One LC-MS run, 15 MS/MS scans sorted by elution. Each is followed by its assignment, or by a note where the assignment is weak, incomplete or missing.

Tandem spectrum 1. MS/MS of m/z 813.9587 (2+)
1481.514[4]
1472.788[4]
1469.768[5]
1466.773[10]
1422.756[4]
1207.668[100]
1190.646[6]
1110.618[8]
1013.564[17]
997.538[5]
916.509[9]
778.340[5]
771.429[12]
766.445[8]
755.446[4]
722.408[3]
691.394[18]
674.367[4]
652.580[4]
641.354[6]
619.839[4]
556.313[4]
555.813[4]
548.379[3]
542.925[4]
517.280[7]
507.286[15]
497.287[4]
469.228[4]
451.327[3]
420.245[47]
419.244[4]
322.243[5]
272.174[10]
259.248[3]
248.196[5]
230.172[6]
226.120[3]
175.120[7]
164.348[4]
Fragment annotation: 1207.668 (y11) | 420.245 (b1) | 691.394 (y6) | 1013.564 (y9) | 507.286 (y9++) | 916.509 (y8) | 1110.618 (y10) | 175.120 (y1) | 517.280 (int PPPPQ) | 1190.646 (y11-NH3) | 674.367 (y6-NH3) | 556.313 (y10++ isotope) | 497.287 (y4) | 555.813 (y10++) | 226.120 (int PQ)
Suggested sequence: [TMTpro]-DPPPPQPPPPQR
Assignment confidence: fairly confident
Chemical formula: C68[13C]7H116N18[15N]2O20 | Cleavages seen: 7 of 11 | Order not fixed by the main ion series: P5-Q6, P9-Q11

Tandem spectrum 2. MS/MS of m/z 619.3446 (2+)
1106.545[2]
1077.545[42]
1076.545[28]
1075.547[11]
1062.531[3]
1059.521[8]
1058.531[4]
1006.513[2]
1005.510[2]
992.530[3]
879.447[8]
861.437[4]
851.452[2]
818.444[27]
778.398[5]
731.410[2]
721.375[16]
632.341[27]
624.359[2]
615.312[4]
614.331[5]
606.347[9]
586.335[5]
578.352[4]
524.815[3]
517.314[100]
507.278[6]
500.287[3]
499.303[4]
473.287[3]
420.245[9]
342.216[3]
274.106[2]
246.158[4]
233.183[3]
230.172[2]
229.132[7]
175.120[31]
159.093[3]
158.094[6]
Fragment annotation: 175.120 (y1) | 818.444 (y8) | 420.245 (b1) | 229.132 (y2-NH3) | 507.278 (b2) | 158.094 (y1-NH3) | 246.158 (y2) | 992.530 (b7) | 731.410 (y7)
Suggested sequence: [TMTpro]-DSTSLSPAR
Assignment confidence: tentative

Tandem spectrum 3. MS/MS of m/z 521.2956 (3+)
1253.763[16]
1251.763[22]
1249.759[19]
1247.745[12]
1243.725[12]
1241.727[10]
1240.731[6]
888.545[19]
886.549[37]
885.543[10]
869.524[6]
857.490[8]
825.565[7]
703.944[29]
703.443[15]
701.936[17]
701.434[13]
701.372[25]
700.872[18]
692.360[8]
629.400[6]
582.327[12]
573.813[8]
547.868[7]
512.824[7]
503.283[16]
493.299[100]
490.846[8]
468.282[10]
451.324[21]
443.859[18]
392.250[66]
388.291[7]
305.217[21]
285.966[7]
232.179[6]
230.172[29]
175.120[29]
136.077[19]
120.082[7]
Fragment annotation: 392.250 (a1) | 175.120 (y1) | 305.217 (cleaved tag) | 573.813 (b7++) | 857.490 (y7)
Suggested sequence: [TMTpro]-DREAELQQLR
Assignment confidence: doubtful

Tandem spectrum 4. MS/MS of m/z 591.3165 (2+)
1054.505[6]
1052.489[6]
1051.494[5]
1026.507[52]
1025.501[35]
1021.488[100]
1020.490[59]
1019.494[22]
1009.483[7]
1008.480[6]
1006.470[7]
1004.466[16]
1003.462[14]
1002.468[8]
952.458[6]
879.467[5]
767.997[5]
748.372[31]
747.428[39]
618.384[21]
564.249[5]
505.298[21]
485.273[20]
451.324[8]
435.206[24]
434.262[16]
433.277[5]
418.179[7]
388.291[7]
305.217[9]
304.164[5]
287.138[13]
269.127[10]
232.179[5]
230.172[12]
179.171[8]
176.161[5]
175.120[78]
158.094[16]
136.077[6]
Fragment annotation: 175.120 (y1) | 747.428 (b4) | 748.372 (y6) | 435.206 (y3) | 505.298 (b2) | 618.384 (b3) | 434.262 (b1) | 158.094 (y1-NH3) | 287.138 (y2-NH3) | 305.217 (cleaved tag) | 418.179 (y3-NH3) | 564.249 (y4) | 304.164 (y2)
Suggested sequence: [TMTpro]-EALEMER
Assignment confidence: fairly confident
Chemical formula: C43[13C]7H85N11[15N]2O17S | Cleavages seen: 6 of 6 | Order not fixed by the main ion series: none

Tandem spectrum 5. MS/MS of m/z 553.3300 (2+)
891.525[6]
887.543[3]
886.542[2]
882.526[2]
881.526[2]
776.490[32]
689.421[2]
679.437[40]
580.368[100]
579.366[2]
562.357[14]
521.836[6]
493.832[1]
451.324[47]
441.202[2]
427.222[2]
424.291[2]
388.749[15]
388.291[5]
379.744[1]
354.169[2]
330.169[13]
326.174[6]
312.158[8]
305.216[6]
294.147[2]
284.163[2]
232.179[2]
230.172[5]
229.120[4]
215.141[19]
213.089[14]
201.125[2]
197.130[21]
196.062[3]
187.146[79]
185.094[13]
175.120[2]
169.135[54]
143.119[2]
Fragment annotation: 580.368 (y2) | 169.135 (int PV-CO) | 451.324 (y1) | 679.437 (y3) | 776.490 (y4) | 197.130 (int PV) | 388.749 (y4++) | 562.357 (y2-H2O) | 330.169 (b3) | 312.158 (b3-H2O) | 305.216 (cleaved tag) | 326.174 (int PVE) | 229.120 (b2) | 201.125 (a2) | 427.222 (b4) | 379.744 (y4-H2O++)
Suggested sequence: [Acetyl]-SVTPVEK[TMTpro]
Assignment confidence: doubtful
Close rivals: [Acetyl]-SVTPEVK[TMTpro] (doubtful)
The peaks leave doubt about the order of one residue pair.

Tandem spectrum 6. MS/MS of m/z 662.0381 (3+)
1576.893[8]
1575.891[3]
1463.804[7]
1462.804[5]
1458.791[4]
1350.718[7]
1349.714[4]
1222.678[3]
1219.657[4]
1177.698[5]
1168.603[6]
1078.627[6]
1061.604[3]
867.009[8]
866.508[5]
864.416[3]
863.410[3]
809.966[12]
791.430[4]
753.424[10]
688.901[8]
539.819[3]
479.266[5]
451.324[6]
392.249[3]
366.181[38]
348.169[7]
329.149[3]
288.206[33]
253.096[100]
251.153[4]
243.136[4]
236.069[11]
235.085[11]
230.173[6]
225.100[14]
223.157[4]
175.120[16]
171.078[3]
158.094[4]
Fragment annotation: 288.206 (y2) | 175.120 (y1) | 688.901 (y11++) | 1463.804 (y12) | 479.266 (b6-NH3++) | 158.094 (y1-NH3) | 791.430 (b11++)
Suggested sequence: [TMTpro]-ESSLPRTQQHLDLR
Assignment confidence: tentative
Close rivals: [TMTpro]-SGDEPGRPRSRGPVGR (doubtful)
More than one sequence is compatible with the scan.

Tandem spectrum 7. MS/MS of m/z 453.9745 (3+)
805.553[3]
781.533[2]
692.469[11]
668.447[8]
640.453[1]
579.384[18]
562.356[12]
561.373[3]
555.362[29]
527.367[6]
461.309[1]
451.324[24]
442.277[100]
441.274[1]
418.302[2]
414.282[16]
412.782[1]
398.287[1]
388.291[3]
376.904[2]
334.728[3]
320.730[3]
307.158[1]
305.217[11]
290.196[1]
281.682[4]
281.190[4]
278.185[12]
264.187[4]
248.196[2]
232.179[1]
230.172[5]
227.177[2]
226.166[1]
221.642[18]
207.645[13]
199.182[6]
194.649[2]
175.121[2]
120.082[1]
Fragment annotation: 442.277 (b1) | 555.362 (b2) | 451.324 (y1) | 221.642 (b1++) | 414.282 (a1) | 278.185 (b2++) | 692.469 (y4) | 305.217 (cleaved tag) | 668.447 (b3) | 527.367 (a2) | 199.182 (int II-CO) | 334.728 (b3++) | 805.553 (y5) | 227.177 (int II) | 226.166 (y1++) | 640.453 (a3)
Suggested sequence: [TMTpro]-HIIAAVK[TMTpro]
Assignment confidence: doubtful

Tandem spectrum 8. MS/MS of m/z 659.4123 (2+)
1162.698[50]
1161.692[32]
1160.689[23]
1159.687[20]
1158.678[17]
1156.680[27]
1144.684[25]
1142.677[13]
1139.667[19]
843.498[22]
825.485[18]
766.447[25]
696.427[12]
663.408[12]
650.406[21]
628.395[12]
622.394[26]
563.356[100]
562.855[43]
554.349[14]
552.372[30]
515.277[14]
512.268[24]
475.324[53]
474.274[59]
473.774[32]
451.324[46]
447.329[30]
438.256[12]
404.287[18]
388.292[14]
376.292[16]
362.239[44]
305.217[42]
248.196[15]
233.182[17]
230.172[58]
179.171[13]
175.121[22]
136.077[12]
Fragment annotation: 475.324 (b2) | 451.324 (y1) | 305.217 (cleaved tag) | 447.329 (a2) | 552.372 (y2) | 766.447 (b5) | 843.498 (y5) | 650.406 (precursor-H2O++) | 825.485 (y5-H2O)
Suggested sequence: [TMTpro]-LGSGFTK[TMTpro]
Assignment confidence: doubtful
Close rivals: [TMTpro]-GLSGFTK[TMTpro] (doubtful)
The peaks leave doubt about the order of one residue pair.

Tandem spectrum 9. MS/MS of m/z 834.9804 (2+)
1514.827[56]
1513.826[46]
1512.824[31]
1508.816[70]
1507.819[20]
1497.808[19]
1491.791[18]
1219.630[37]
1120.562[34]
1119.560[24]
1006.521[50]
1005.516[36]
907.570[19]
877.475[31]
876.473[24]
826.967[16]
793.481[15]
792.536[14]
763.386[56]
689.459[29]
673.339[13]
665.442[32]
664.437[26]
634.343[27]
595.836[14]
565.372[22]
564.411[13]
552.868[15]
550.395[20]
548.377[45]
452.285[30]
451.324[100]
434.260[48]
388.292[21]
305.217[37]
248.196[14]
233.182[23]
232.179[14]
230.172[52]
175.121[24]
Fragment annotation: 451.324 (y1) | 763.386 (b4) | 434.260 (b1) | 305.217 (cleaved tag) | 1005.516 (b6) | 634.343 (b3) | 664.437 (y3) | 876.473 (b5) | 1119.560 (b7) | 550.395 (y2) | 793.481 (y4)
Suggested sequence: [TMTpro]-EAEELENVK[TMTpro]
Assignment confidence: fairly confident
Chemical formula: C60[13C]14H123N13[15N]4O25 | Cleavages seen: 7 of 8 | Order not fixed by the main ion series: A2-E3

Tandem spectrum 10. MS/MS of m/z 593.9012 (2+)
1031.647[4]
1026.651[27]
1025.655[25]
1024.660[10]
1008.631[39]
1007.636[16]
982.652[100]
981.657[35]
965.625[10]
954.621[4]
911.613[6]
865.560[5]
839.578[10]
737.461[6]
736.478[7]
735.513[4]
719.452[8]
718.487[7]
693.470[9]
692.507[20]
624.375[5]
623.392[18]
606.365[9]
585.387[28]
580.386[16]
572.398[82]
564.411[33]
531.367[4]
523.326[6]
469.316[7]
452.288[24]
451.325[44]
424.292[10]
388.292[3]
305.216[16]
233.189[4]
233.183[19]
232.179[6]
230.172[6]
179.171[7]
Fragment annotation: nothing assigned
Suggested sequence: no reliable match

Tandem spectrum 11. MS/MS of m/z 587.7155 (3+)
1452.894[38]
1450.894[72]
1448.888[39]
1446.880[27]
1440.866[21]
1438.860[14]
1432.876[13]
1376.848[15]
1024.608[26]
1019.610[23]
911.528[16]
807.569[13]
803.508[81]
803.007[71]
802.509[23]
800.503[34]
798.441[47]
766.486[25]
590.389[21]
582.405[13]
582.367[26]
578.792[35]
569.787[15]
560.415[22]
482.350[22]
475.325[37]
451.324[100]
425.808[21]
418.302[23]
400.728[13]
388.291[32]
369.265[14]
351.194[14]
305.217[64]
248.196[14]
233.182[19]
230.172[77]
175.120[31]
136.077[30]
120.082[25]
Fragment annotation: 451.324 (y1) | 305.217 (cleaved tag) | 798.441 (y4) | 1024.608 (y6) | 582.367 (y2) | 482.350 (b3++) | 425.808 (b2++) | 590.389 (b5++) | 911.528 (y5) | 369.265 (b1++)
Suggested sequence: [TMTpro]-K[TMTpro]LISEMK[TMTpro]
Assignment confidence: tentative
Close rivals: [TMTpro]-K[TMTpro]LLSEMK[TMTpro] (tentative)
The sequence fits with Ile and with Leu.

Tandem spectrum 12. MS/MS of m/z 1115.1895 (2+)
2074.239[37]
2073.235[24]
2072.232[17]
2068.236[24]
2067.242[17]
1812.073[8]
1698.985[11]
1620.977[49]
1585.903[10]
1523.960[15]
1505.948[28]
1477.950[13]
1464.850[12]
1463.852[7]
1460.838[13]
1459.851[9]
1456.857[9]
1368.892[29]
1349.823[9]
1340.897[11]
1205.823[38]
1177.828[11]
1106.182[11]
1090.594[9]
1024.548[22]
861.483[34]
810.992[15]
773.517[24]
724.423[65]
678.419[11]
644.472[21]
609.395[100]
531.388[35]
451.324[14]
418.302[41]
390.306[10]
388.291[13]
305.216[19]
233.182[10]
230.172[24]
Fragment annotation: 609.395 (y3) | 724.423 (y4) | 1620.977 (b8) | 418.302 (b1) | 1205.823 (b5) | 531.388 (b2) | 861.483 (y5) | 1368.892 (b6) | 1505.948 (b7) | 773.517 (b4) | 1024.548 (y6) | 644.472 (b3) | 305.216 (cleaved tag) | 810.992 (b8++) | 451.324 (y1) | 1477.950 (a7) | 1340.897 (a6) | 1177.828 (a5) | 1106.182 (precursor-H2O++) | 1698.985 (y9) | 390.306 (a1) | 1585.903 (y8) | 1456.857 (y7) | 1812.073 (y10)
Suggested sequence: [TMTpro]-LILEK[TMTpro]YHDGTK[TMTpro]
Assignment confidence: confident
Chemical formula: C84[13C]21H172N18[15N]6O27 | Cleavages seen: 9 of 10 | Order not fixed by the main ion series: G9-T10

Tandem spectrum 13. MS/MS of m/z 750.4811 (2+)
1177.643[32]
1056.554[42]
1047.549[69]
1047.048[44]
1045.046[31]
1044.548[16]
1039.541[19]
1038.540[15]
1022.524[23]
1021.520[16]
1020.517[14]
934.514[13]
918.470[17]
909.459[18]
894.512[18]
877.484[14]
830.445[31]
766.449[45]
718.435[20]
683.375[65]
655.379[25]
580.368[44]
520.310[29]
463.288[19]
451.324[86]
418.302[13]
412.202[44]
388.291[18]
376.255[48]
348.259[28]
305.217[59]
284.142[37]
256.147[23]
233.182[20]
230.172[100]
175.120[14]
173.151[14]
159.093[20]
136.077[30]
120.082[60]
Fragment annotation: nothing assigned
Suggested sequence: unknown

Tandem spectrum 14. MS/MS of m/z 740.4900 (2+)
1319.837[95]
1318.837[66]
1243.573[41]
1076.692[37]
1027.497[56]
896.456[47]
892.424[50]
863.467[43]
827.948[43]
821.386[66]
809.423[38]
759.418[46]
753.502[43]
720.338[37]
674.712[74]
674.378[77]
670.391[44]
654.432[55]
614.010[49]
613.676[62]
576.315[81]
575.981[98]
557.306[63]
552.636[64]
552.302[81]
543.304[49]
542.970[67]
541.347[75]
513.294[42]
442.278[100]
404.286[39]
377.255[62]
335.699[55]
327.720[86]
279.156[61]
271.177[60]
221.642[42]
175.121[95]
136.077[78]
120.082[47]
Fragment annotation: 175.121 (y1) | 271.177 (y2-NH3) | 404.286 (b1) | 1076.692 (y10)
Suggested sequence: [TMTpro]-VLGPPTPLILR
Assignment confidence: tentative

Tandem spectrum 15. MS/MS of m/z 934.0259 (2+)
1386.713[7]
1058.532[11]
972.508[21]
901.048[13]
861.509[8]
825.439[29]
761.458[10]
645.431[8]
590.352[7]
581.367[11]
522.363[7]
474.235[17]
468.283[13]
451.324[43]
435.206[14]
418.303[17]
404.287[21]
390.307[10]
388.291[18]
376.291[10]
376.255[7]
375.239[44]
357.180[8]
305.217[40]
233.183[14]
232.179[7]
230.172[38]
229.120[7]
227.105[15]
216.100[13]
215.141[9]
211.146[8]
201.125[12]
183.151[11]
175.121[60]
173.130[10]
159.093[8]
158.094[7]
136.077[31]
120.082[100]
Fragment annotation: 120.082 (Imm-F) | 451.324 (y1) | 305.217 (cleaved tag)
Suggested sequence: [TMTpro]-FNFLEQAFDK[TMTpro]
Assignment confidence: doubtful

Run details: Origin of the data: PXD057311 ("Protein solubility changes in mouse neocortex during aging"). Organism of origin: Mus musculus. Proteins were digested with trypsin. Spectra were recorded on Orbitrap Exploris 480 using HCD fragmentation.